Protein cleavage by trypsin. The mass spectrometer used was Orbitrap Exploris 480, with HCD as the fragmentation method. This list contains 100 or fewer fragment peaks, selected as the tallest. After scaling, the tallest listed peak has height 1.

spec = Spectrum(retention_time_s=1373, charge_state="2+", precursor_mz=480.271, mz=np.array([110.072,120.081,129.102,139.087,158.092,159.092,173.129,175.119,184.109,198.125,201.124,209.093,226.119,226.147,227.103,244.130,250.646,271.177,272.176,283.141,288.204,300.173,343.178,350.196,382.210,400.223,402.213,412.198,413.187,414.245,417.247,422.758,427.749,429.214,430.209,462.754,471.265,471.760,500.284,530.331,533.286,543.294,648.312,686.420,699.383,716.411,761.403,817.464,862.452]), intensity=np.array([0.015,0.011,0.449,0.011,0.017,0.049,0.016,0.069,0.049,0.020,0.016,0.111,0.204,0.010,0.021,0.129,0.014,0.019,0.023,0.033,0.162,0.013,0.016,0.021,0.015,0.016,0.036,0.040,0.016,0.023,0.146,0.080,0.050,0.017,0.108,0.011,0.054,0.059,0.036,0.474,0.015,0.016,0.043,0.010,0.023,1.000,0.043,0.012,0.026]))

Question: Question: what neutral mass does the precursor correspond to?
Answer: The neutral mass is 958.527 Da, from (m/z − 1.00728) × 2.

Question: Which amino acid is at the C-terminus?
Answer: Arginine [R].

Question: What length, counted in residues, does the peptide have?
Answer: 7 residues long.

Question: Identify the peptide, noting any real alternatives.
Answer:
1. DKWIELR [confident, 99%]

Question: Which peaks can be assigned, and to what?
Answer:
mz,ion
716.411,y5
530.331,y4
226.119,b2-H2O
288.204,y2
417.247,y3
244.130,b2
430.209,b3
422.758,y6++
175.119,y1
471.760,parent-NH3++
471.265,parent-H2O++
159.092,immonium W
412.198,b3-H2O
402.213,a3
699.383,y5-NH3
272.176,internal-WI-CO
414.245,y6-NH3++
227.103,b2-NH3
350.196,y5-NH3++
271.177,y2-NH3
158.092,y1-NH3
429.214,internal-WIE
543.294,b4
413.187,b3-NH3
400.223,y3-NH3
300.173,internal-WI
Looks chimeric with: VTIDQVMR [z=2] - b2 201.124, y4 533.286, y5 648.312, y6 761.403, y7 862.452